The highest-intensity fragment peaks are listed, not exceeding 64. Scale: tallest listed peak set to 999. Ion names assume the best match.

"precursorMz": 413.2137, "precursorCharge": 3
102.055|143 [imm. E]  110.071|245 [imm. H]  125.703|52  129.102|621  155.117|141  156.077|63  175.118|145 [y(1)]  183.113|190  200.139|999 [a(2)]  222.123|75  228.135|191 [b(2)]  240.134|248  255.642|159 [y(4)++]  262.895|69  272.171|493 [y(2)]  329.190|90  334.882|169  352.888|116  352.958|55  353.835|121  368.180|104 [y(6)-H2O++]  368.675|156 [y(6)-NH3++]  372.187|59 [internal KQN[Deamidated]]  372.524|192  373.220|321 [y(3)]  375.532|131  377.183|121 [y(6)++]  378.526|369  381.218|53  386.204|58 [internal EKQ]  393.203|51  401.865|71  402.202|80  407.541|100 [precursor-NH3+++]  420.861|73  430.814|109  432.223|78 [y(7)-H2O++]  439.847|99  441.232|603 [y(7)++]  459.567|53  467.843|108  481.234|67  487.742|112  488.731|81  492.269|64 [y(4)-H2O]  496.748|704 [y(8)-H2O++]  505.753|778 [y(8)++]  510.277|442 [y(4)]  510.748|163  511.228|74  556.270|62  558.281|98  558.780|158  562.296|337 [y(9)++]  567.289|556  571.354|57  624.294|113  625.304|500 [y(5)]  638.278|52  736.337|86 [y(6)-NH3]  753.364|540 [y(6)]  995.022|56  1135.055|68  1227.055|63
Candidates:
#1 NLEKQN[Deamidated]HTPR 99%
Formula: C51H84N18O18; Calculated mass: 1236.6211 Da; Mass error: -1.5 ppm; Protein: Non-POU domain-containing octamer-binding protein (NONO, Q15233); Taxon: Homo sapiens; Residues the ladder does not order: none

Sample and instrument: Sample organism: Homo sapiens. Fragmentation by HCD.